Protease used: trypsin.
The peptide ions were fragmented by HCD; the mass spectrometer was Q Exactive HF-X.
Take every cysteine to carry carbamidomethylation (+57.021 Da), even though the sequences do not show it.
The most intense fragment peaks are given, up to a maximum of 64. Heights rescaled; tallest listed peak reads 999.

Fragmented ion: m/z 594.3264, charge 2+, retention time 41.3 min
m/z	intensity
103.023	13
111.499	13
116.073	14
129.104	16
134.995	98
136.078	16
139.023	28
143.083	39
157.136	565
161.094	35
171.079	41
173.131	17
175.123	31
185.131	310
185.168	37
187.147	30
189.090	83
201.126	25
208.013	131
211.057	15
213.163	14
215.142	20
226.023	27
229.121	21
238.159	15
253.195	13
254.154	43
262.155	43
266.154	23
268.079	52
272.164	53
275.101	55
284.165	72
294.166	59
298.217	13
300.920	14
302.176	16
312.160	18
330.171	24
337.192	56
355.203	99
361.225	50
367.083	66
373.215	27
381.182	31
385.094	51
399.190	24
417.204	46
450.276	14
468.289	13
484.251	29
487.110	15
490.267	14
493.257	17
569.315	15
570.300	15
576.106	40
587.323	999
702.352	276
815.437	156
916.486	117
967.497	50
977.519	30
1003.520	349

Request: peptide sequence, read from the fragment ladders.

Precursor m/z 594.3264, charge 2+, neutral mass 1186.638 Da.

Stepping through the y ions from the C-terminus, beginning from water plus a proton (19.018):
y1 175.123: +156.105 = R
y2 262.155: +87.032 = S
y3 361.225: +99.070 = V
y4 490.267: +129.042 = E
y5 587.323: +97.056 = P
y6 702.352: +115.029 = D
y7 815.437: +113.085 = L/I
y8 916.486: +101.049 = T
y9 1003.520: +87.034 = S
From the last y ion to the intact peptide (MH+): 184.13 = perhaps A + L/I (order unknown)

b-ion series, N-terminus onward, starting at 1.007 (a proton):
b2 185.131: +184.124 = perhaps A + L/I (order unknown)
b3 272.164: +87.033 = S
b4 373.215: +101.051 = T

What the steps support is [184.124]STLDPEVSR; they leave the rest open. Each L may be isoleucine.

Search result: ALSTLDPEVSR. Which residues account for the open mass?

184.124: AL, 184.121 by calculation
Total: 1186.619 Da calculated, 1186.638 Da from the precursor.

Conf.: 99%
Identified fragments:
587.323  y5
157.136  a2
1003.520  y9
185.131  b2
702.352  y6
815.437  y7
916.486  y8
355.203  b4-H2O
189.090  int ST
284.165  int LST-H2O
294.166  y5^2+
272.164  b3
361.225  y3
417.204  int STLD
254.154  b3-H2O
262.155  y2
171.079  int ST-H2O
161.094  int ST-CO
175.123  y1
187.147  int TL-CO
373.215  b4
201.126  int LS
330.171  int TLD
229.121  int LD
215.142  int TL
312.160  int TLD-H2O
493.257  y9-H2O^2+
173.131  int LS-CO
302.176  int LST
570.300  y5-NH3
569.315  y5-H2O
490.267  y4
468.289  b5-H2O